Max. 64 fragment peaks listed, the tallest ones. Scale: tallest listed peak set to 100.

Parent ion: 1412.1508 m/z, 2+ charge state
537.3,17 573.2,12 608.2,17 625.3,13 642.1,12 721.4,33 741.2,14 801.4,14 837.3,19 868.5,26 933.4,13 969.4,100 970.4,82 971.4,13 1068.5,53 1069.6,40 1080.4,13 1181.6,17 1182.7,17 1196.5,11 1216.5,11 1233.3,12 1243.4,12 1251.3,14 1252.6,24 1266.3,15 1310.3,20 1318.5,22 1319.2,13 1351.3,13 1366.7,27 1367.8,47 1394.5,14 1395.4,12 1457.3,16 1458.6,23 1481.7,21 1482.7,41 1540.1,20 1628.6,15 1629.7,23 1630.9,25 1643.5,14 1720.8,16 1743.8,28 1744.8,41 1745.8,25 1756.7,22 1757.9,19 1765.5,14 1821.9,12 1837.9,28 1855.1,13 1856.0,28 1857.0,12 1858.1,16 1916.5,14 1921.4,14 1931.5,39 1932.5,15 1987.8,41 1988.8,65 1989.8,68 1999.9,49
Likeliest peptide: STN(deam)GDTFLGGEDFDNALVTFLANEFK
Certainty: 60%
Runners-up: STNGDTFLGGEDFDN(deam)ALVTFLANEFK [10%]
Neutral mass: 2822.287 Da
Peak annotations (best match): 537.3 [y4], 608.2 [y5], 721.4 [y6], 837.3 [b8], 868.5 [y7], 933.4 [b10-H2O], 969.4 [y8], 1068.5 [y9], 1069.6 [y9 iso1], 1080.4 [b11], 1181.6 [y10], 1252.6 [y11], 1318.5 [y24^2+], 1366.7 [y12], 1481.7 [y13], 1743.8 [y15]

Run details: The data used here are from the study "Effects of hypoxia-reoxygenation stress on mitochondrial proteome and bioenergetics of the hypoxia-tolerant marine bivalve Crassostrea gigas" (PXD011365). The sample under study is from Magallana gigas. Sample conditions: material: gill mitochondria; extract: phosphoprotein-enriched mitochondrial proteins. The digestion used trypsin. The fragment scans are low resolution (about ±0.5 m/z).